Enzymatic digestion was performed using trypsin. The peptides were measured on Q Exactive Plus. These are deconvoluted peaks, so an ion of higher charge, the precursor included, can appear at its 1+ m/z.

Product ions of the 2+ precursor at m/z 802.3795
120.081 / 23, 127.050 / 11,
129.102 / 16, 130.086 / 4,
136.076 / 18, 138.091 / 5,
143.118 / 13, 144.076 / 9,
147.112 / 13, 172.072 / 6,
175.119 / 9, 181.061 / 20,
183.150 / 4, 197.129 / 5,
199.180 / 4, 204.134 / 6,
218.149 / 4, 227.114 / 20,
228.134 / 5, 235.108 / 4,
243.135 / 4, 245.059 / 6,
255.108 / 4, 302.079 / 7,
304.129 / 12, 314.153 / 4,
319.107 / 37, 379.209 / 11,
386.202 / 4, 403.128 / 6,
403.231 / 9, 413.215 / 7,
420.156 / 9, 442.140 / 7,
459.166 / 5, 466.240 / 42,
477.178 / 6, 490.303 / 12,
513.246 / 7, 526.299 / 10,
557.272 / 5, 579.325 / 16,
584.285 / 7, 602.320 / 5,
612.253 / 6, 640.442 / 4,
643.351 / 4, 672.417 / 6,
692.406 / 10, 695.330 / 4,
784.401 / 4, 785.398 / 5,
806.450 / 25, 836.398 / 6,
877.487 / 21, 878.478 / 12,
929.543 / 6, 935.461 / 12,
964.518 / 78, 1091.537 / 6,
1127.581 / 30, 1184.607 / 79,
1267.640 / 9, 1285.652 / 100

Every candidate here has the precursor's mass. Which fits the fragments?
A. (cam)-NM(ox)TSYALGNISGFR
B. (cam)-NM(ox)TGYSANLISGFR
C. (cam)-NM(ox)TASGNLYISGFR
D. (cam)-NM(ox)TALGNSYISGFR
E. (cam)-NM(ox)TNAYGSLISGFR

Answer B: (cam)-NM(ox)TGYSANLISGFR. Ion matches (b and y): 9 for A, 15 for B, 9 for C, 9 for D and 10 for E.

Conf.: probable
Fragment matches: y1 175.119 | y3 379.209 | y4 466.240 | y5 579.325 | y6 692.406 | y7 806.450 | y8 877.487 | y9 964.518 | y10 1127.581 | y11 1184.607 | y12 1285.652 | b1 172.072 | b2 319.107 | b3 420.156 | b4 477.178 | y12-18 1267.640 | b2-64 255.108 | b2-17 302.079 | b3-17 403.128 | b4-18 459.166 | a1 144.076 | internal-NL 228.134 | internal-SANL 386.202 | imm. F 120.081 | imm. Y 136.076